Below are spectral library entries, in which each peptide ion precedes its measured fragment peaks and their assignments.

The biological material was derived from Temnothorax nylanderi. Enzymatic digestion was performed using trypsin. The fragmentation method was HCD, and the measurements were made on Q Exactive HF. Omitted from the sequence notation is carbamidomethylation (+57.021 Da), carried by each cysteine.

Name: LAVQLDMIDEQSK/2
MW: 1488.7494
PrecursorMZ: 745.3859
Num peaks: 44
157.1341 264 a2
160.0438 179
173.0737 63
174.0555 187
178.0536 999
178.4465 71
185.1288 568 b2
186.1262 68
197.1295 220
199.1081 124
201.1252 105
210.0259 337
214.1543 89
215.1401 216
228.1344 331 VQ internal
228.2758 279
234.1457 135 y2
262.0572 79
284.1975 127 b3
284.9884 100
286.1392 79
299.1712 113 AVQ internal
301.2191 67
345.1803 112 y3-NH3
360.1592 105 LDM internal
362.2048 115 y3
412.2596 95 b4
486.0605 69
491.2471 219 y4
575.1398 79
594.7806 90 y10-H2O^2
606.2739 370 y5
626.3437 65
672.2883 77
704.3039 69
718.3941 74
719.3629 184 y6
843.4810 145
850.3948 213 y7
965.4322 489 y8
1078.5117 560 y9
1189.5457 257 y10-NH3
1190.5642 118
1206.5623 158 y10
Estimated confidence: 99%

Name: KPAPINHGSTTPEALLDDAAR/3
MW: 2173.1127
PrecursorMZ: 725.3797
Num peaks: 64
160.0429 259
175.1199 43 y1
176.0204 150
178.0535 999
187.0432 114
192.0152 48
194.0298 33
199.1078 71
208.1425 37 b2-H2O
210.0258 476
216.0971 51
227.1034 53
228.2500 98
228.2820 92
244.0654 34
246.0817 56
251.0510 33
260.0410 197
261.0246 50
262.0574 44
278.0522 311
279.1839 36 b3-H2O
297.1931 40 b3
298.1411 68 PEA internal
310.0237 33
317.1940 59 y3
331.1993 46
345.1394 41
408.2307 55 b8^2
432.2214 81 y4
451.7476 43 b9^2
466.1035 37
471.0766 84
472.0629 33
489.0827 34
493.2701 49 b10-H2O^2
493.7632 32 b10-NH3^2
498.0771 79
534.7881 39
535.2793 39
535.7772 138 y10^2
538.8008 37
543.7870 72 b11-H2O^2
544.2899 74 b11-H2O^2+i
547.2504 126 y5
552.7954 34 b11^2
660.3343 138 y6
665.8449 44 b13^2
701.3597 41 b14^2
701.8660 41 b14^2+i
773.4197 107 y7
815.4715 42
844.4624 207 y8
939.4753 48 y18^2
940.4570 39
973.4986 89 y9
974.9957 35 y19^2
975.5111 37
1023.5167 50 y20^2
1070.5502 369 y10
1086.5776 60 b11-H2O
1105.5834 46
1171.5992 42 y11
1416.6833 37
Estimated confidence: 99%

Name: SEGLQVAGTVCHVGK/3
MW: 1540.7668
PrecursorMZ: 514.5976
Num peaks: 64
154.0503 270
160.0435 206
169.0972 301
171.0771 363
171.1136 269
173.0925 348
178.0531 475
183.1129 159
183.1501 210
187.1448 127
189.0872 999 a2
199.1811 149
200.1388 140
204.1353 220 y2
210.0260 181
215.1393 354
217.0816 510 b2
226.1548 218
227.1764 182
228.2502 229
228.2829 207
242.1508 170
244.1664 868
246.1287 231
251.1515 110
252.1348 249
254.1524 113
270.1449 810
274.0999 519 b3
284.1609 115
298.0981 133
299.1727 421 GLQ internal
303.2040 148 y3
333.1592 135
337.2244 177
355.2339 187
359.1956 132
365.2188 287
383.2287 405
397.1671 178 VCH internal
401.1805 130
440.2646 188 y4
464.7336 168 y9^2
492.7587 165
497.2670 157
498.2539 148
569.2972 122 y11-H2O^2
569.7871 141 y11-NH3^2
600.2922 272 y5
654.3102 120
685.8629 188
686.3518 117
699.3611 195 y6
721.3788 123
725.3482 183 b8-NH3
741.3577 125
800.3943 111 y7
847.4677 316
857.4316 538 y8
910.4616 110 y9-H2O
928.4687 566 y9
984.5140 243
1027.5369 132 y10
1097.5894 109
Estimated confidence: 99%

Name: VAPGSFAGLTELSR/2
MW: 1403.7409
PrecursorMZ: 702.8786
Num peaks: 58
147.1134 144
155.0816 430 PG internal
159.0769 56
159.0920 76
160.0432 99
171.1133 84 b2
175.1197 155 y1
178.0533 360
185.0940 58
193.1227 64
197.1294 54 LT-H2O internal
201.1239 54 LS internal
207.1143 67
210.0257 161
215.1390 99 LT internal
224.1033 119 PGS-H2O internal
226.1199 51 APG internal
228.2494 173
228.2811 219
242.1141 480 PGS internal
250.2439 51
260.0401 59
261.9738 82
262.1521 60 y2
270.1108 81
288.1216 148
318.9965 97
346.9896 166
361.1885 194
371.1712 124
375.2368 97 y3
389.1839 189 PGSF internal
432.2259 118
442.2112 77
453.2722 59
472.2653 51
476.0311 116
504.2787 54 y4
561.7507 52
605.3238 307 y5
608.8223 201 y12-H2O^2
612.3787 73
617.8249 829 y12^2
630.3246 58 b7
653.3472 100 y13^2
693.8483 74
718.4151 182 y6
719.4039 77
775.4290 999 y7
846.4678 778 y8
905.5488 326
944.5221 56
948.7853 55
993.5356 420 y9
1080.5765 315 y10
1137.5917 664 y11
1178.1060 62
1234.6423 337 y12
Estimated confidence: 99%

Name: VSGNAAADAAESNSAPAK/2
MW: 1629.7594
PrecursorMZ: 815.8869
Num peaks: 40
159.1133 120 a2
160.0423 111
169.0993 69 b2-H2O
172.0712 80 GN internal
175.1204 70
176.0205 75
178.0534 999
187.1083 115 b2
210.0248 371
226.1194 82 b3-H2O
228.2659 284
243.1098 153 GNA internal
259.1038 163 SGN internal
260.0409 84
299.0688 69
313.1520 95
315.2019 474 y3
330.1408 163 SGNA internal
356.1568 91
358.1679 107 b4
384.1923 138
386.2392 112 y4
412.1877 80 b5-NH3
419.2325 72
429.2099 80 b5
455.2238 104
473.2616 83
483.2214 117 b6-NH3
500.2492 73 b6
563.7480 365
589.0819 78
674.3486 177 y7
803.3929 133 y8
874.4315 155 y9
945.4738 234 y10
1060.4854 328 y11
1131.5272 508 y12
1202.5659 374 y13
1203.5841 263
1273.6138 111 y14
Estimated confidence: 99%